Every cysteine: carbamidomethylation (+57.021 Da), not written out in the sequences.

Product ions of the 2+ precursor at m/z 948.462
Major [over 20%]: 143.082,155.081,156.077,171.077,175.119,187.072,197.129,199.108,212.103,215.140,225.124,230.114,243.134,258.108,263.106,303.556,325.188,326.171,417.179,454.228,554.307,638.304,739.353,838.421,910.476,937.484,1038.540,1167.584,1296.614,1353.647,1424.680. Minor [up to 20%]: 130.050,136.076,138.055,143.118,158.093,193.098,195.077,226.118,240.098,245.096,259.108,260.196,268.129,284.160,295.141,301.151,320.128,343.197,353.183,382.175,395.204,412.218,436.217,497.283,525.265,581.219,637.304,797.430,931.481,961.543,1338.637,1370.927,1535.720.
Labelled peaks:
immonium Y	136.076
y1-NH3	158.093
y1	175.119
internal GQ[Deamidated]	187.072
internal TQ-H2O	212.103
a2	215.140
b2-H2O	225.124
internal TQ	230.114
b2	243.134
internal AGQ[Deamidated]	258.108
internal TQA	301.151
internal LTQ-H2O	325.188
b3-H2O	326.171
internal LTQ	343.197
y3	395.204
b4-H2O	454.228
b5-H2O	525.265
y5	638.304
y6	739.353
y7	838.421
y8	937.484
y9	1038.540
y10	1167.584
y11	1296.614
y12	1353.647
y13	1424.680
y14-NH3	1535.720
Top hit: ELTQAGQ[Deamidated]ETVVTGWGYR (prob. 99%)
Modified residues: deamidation on Q7
Bond coverage: 12 of 16
Protein's organism: Equus caballus
Neutral mass: 1894.909 Da

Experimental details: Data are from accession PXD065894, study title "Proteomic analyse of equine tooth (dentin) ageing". Sample organism: Equus caballus. Proteolysis was carried out with trypsin. Acquisition was done on Q Exactive HF.